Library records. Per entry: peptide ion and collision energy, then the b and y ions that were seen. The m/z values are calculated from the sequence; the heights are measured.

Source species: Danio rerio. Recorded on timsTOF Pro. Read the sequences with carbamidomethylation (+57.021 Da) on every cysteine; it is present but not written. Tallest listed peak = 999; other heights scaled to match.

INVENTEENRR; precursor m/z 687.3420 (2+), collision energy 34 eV
228.134|158 <b2>
327.203|999 <b3>
331.220|350 <y2>
445.263|859 <y3>
456.245|596 <b4>
570.288|876 <b5>
574.306|719 <y4>
671.336|158 <b6>
703.348|543 <y5>
800.378|158 <b7>
918.439|508 <y7>
929.421|350 <b8>
1047.481|386 <y8>
1199.565|158 <b10>

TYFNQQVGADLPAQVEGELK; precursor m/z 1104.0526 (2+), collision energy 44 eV
260.197|500 <y2>
265.118|642 <b2>
389.239|701 <y3>
412.187|131 <b3>
446.261|904 <y4>
526.230|999 <b4>
575.304|107 <y5>
654.288|571 <b5>
674.372|416 <y6>
782.347|488 <b6>
802.430|250 <y7>
873.468|262 <y8>
881.415|833 <b7>
938.437|511 <b8>
970.520|678 <y9>
1009.474|345 <b9>
1083.604|428 <y10>
1124.501|309 <b10>
1198.631|357 <y11>
1237.585|416 <b11>
1326.690|238 <y13>
1425.758|238 <y14>

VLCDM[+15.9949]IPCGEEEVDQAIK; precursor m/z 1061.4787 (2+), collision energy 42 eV
213.160|773 <b2>
260.197|848 <y2>
331.234|509 <y3>
373.190|603 <b3>
459.293|659 <y4>
488.217|509 <b4>
574.320|528 <y5>
635.253|641 <b5>
673.388|565 <y6>
748.337|961 <b6>
802.430|716 <y7>
845.390|547 <b7>
931.473|999 <y8>
1062.442|377 <b9>
1117.537|471 <y10>
1374.621|471 <y12>

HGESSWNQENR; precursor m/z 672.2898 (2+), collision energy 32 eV
324.130|326 <b3>
418.204|528 <y3>
498.194|999 <b5>
546.263|685 <y4>
660.306|101 <y5>
684.274|494 <b6>
798.317|258 <b7>
846.385|123 <y6>
933.417|348 <y7>
1020.449|101 <y8>
1055.418|225 <b9>
1149.492|494 <y9>
1206.513|326 <y10>

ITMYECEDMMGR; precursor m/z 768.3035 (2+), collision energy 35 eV
215.139|445 <b2>
232.140|294 <y2>
346.180|424 <b3>
363.181|999 <y3>
494.221|287 <y4>
509.243|253 <b4>
609.248|465 <y5>
638.285|294 <b5>
738.291|575 <y6>
898.322|547 <y7>
1027.364|226 <y8>
1042.386|150 <b8>
1173.426|322 <b9>
1190.427|144 <y9>
1304.467|82 <b10>
1321.468|240 <y10>
1422.516|68 <y11>

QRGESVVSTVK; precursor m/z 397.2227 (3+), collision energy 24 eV
246.181|63 <y2>
279.635|82 <b5++>
285.167|95 <b2>
342.188|77 <b3>
347.229|246 <y3>
422.220|100 <b8++>
434.261|513 <y4>
471.231|346 <b4>
531.301|155 <y10++>
533.329|495 <y5>
558.263|999 <b5>
632.398|77 <y6>
657.331|406 <b6>
719.430|47 <y7>
756.400|38 <b7>
843.432|47 <b8>